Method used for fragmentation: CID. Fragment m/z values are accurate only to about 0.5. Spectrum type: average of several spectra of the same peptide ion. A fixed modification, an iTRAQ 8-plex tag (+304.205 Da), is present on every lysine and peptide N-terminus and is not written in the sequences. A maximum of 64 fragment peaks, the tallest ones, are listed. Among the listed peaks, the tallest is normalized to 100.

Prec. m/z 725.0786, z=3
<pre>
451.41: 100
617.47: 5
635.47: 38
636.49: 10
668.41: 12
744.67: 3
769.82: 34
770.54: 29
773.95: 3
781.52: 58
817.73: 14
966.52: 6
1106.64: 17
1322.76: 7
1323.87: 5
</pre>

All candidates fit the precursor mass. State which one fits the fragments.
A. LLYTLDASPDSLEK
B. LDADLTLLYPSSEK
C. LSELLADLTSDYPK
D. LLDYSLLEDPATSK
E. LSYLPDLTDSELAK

E, peptide LSYLPDLTDSELAK.

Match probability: 99%
Matched peaks: 451.41 is y1 | 781.52 is b4 | 635.47 is y3 | 769.82 is b11²⁺ | 1106.64 is b7 | 817.73 is b12-H2O²⁺ | 668.41 is b3 | 636.49 is y3 13C | 1322.76 is b9 | 966.52 is y6 | 617.47 is y3-H2O | 1323.87 is b9 13C | 744.67 is y11-H2O²⁺